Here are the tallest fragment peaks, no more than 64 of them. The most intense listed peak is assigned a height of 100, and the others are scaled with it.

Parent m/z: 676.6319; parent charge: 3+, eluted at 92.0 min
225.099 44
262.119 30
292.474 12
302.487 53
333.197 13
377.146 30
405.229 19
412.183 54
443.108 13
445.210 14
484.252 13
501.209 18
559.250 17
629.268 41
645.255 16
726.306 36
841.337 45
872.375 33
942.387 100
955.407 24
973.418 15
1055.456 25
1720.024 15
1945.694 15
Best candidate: SHFEQWGTLTDC(+119.00)VVMR [very likely]
Theoretical neutral mass: 2026.8699 Da | Share of listed intensity explained: 54% | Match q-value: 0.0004 | Observed mass: 2026.874 Da | Order taken from the database: S1-H2, F3-E4, W6-G7, C12-V13, V14-R16
Assignments:
225.099 44 b2
262.119 30 unassigned
292.474 12 unassigned
302.487 53 unassigned
333.197 13 unassigned
377.146 30 unassigned
405.229 19 y3
412.183 54 unassigned
443.108 13 unassigned
445.210 14 unassigned
484.252 13 unassigned
501.209 18 b4
559.250 17 unassigned
629.268 41 b5
645.255 16 unassigned
726.306 36 y5
841.337 45 y6
872.375 33 b7
942.387 100 y7
955.407 24 b8-H2O
973.418 15 b8
1055.456 25 unassigned
1720.024 15 unassigned
1945.694 15 unassigned

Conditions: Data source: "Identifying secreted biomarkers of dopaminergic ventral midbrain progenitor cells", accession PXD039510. The origin of the sample is Homo sapiens. Sample conditions: method: label-free LC-MS/MS, Q Exactive HF-X. The proteins underwent trypsin digestion. MS2 fragmentation method: HCD.